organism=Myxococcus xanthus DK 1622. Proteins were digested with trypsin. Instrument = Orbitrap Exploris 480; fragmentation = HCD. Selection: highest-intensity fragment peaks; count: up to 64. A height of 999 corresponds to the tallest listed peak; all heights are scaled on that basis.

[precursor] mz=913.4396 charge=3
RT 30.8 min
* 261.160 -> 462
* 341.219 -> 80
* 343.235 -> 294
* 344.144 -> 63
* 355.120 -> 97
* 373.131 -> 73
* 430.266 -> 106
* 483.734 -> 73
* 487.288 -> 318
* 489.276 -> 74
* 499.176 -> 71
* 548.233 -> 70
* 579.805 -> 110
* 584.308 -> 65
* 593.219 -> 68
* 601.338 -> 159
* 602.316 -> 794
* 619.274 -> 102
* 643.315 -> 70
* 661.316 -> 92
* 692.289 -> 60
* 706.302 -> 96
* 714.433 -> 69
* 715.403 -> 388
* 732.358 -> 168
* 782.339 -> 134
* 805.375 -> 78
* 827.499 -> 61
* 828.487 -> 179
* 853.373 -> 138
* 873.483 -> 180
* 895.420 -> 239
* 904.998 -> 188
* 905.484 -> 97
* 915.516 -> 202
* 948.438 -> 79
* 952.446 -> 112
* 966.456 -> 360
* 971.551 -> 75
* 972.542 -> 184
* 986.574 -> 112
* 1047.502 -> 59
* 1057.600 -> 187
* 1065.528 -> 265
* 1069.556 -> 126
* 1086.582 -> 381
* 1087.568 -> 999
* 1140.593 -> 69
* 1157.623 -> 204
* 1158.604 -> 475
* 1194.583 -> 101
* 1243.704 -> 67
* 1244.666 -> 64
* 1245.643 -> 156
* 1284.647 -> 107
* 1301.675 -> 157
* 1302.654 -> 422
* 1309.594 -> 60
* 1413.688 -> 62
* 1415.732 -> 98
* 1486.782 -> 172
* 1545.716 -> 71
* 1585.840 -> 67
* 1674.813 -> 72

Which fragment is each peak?
- b2, 261.16
- y3, 343.24
- int VED, 344.14
- y4, 430.27
- y5, 487.29
- b4, 489.28
- y6-H2O, 584.31
- y6, 602.32
- b6-H2O, 643.32
- b6, 661.32
- y7, 715.40
- b7, 732.36
- y8, 828.49
- b8, 895.42
- y9, 915.52
- b9-H2O, 948.44
- b9, 966.46
- y10, 972.54
- b10-H2O, 1047.50
- b10, 1065.53
- y11-NH3, 1069.56
- y11, 1086.58
- y12-NH3, 1140.59
- y12, 1157.62
- b11, 1194.58
- y13, 1244.67
- y14-NH3, 1284.65
- y14, 1301.68
- b12, 1309.59

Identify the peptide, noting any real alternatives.
- IFLDGDAYAVEDQGSANGSLIN[Deamidated]GSPVK - 0.98

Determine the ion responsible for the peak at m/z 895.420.
The signal at m/z 895.420 corresponds to b8, namely the first 8 residues (IFLDGDAY), charge 1+.

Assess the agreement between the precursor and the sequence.
The calculated m/z comes out at 913.4434, for an error of -4.1 ppm.

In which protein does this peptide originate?
FHA domain protein (MXAN_1361, Q1DCK5), residues 48 to 74.